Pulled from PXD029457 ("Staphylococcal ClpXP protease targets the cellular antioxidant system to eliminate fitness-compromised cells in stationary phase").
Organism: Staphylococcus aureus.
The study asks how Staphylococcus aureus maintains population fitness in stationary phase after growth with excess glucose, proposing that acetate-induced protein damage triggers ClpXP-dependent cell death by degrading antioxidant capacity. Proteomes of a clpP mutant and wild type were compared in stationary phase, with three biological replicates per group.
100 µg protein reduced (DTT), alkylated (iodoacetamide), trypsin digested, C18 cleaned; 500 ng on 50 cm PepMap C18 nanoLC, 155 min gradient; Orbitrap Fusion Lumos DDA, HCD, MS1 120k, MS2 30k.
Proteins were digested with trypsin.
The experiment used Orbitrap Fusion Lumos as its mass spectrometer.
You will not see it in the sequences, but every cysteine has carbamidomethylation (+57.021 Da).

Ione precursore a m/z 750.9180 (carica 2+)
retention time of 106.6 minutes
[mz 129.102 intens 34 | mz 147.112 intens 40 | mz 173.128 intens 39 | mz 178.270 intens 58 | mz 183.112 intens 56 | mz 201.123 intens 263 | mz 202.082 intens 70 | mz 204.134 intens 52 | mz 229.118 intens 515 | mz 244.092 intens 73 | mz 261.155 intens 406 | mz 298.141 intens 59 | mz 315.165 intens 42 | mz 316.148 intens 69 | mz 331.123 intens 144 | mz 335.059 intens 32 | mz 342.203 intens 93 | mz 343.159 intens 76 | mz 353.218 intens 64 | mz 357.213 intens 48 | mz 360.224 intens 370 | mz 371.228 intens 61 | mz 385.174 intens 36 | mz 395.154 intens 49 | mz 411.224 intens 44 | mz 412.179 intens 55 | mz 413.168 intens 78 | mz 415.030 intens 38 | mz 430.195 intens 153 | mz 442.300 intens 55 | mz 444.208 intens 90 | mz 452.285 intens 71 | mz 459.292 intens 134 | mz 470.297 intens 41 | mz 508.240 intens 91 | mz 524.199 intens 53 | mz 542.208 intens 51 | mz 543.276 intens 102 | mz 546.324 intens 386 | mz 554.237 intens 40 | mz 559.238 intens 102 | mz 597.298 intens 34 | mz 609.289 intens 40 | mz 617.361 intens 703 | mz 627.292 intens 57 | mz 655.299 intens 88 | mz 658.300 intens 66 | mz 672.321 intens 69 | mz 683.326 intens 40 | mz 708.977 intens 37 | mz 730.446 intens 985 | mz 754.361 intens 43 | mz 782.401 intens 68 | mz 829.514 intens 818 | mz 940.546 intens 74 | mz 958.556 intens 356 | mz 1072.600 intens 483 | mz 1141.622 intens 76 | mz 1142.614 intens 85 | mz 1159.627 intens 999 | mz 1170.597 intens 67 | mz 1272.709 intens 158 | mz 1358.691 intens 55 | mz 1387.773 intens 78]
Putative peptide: IDISNEVIASVVGGK [very strong, 99%]
Theoretical neutral mass: 1499.8195 Da | Backbone bonds with an ion: 13 of 14 | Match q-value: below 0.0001 | Observed mass: 1499.821 Da | Order taken from the database: I1-D2
Peaks accounted for:
[mz 129.102 intens 34 = y1-H2O | mz 147.112 intens 40 = y1 | mz 173.128 intens 39 = unknown | mz 178.270 intens 58 = unknown | mz 183.112 intens 56 = unknown | mz 201.123 intens 263 = a2 | mz 202.082 intens 70 = int(SN) | mz 204.134 intens 52 = y2 | mz 229.118 intens 515 = b2 | mz 244.092 intens 73 = int(NE) | mz 261.155 intens 406 = y3 | mz 298.141 intens 59 = int(DIS-H2O) | mz 315.165 intens 42 = int(ISN) | mz 316.148 intens 69 = int(DIS) | mz 331.123 intens 144 = int(SNE) | mz 335.059 intens 32 = unknown | mz 342.203 intens 93 = b3 | mz 343.159 intens 76 = int(NEV) | mz 353.218 intens 64 = unknown | mz 357.213 intens 48 = y8-NH3²⁺ | mz 360.224 intens 370 = y4 | mz 371.228 intens 61 = int(VIAS) | mz 385.174 intens 36 = unknown | mz 395.154 intens 49 = unknown | mz 411.224 intens 44 = b4-H2O | mz 412.179 intens 55 = unknown | mz 413.168 intens 78 = unknown | mz 415.030 intens 38 = unknown | mz 430.195 intens 153 = int(DISN) | mz 442.300 intens 55 = unknown | mz 444.208 intens 90 = int(ISNE) | mz 452.285 intens 71 = unknown | mz 459.292 intens 134 = y5 | mz 470.297 intens 41 = unknown | mz 508.240 intens 91 = unknown | mz 524.199 intens 53 = unknown | mz 542.208 intens 51 = unknown | mz 543.276 intens 102 = b5 | mz 546.324 intens 386 = y6 | mz 554.237 intens 40 = unknown | mz 559.238 intens 102 = unknown | mz 597.298 intens 34 = unknown | mz 609.289 intens 40 = unknown | mz 617.361 intens 703 = y7 | mz 627.292 intens 57 = unknown | mz 655.299 intens 88 = b6-NH3 | mz 658.300 intens 66 = unknown | mz 672.321 intens 69 = b6 | mz 683.326 intens 40 = unknown | mz 708.977 intens 37 = unknown | mz 730.446 intens 985 = y8 | mz 754.361 intens 43 = b7-NH3 | mz 782.401 intens 68 = unknown | mz 829.514 intens 818 = y9 | mz 940.546 intens 74 = y10-H2O | mz 958.556 intens 356 = y10 | mz 1072.600 intens 483 = y11 | mz 1141.622 intens 76 = b11 | mz 1142.614 intens 85 = y12-NH3 | mz 1159.627 intens 999 = y12 | mz 1170.597 intens 67 = unknown | mz 1272.709 intens 158 = y13 | mz 1358.691 intens 55 = unknown | mz 1387.773 intens 78 = unknown]